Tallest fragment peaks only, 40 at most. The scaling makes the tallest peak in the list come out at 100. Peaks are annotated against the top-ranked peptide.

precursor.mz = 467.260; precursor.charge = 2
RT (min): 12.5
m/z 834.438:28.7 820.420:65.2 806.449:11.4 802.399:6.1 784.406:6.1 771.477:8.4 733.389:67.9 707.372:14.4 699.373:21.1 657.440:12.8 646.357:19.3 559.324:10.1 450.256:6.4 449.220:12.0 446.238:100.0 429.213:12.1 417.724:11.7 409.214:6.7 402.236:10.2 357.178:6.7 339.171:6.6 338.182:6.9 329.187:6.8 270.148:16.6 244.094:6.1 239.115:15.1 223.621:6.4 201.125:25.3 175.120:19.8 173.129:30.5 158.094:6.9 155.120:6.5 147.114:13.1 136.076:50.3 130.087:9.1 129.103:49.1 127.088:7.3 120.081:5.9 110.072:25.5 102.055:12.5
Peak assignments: y4 at 446.238, y7 at 733.389, y8 at 820.420, a2 at 173.129, b2 at 201.125, y1 at 175.120, y6 at 646.357, b3-H2O at 270.148, y4-NH3 at 429.213, y5 at 559.324, y1-NH3 at 158.094, b4-H2O at 357.178, y4^2 at 223.621
Potential peptides: {"ISSSIPSSR": "90%"}
Modified residues: none | Explained intensity: 51% | Bond coverage: 6 of 8 | Observed mass: 932.505 Da

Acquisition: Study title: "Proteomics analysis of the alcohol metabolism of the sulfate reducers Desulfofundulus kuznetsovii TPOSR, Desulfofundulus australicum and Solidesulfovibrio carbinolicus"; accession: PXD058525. The protease used was trypsin. Mass spectrometer: Orbitrap Exploris 480. Fragmentation method: HCD.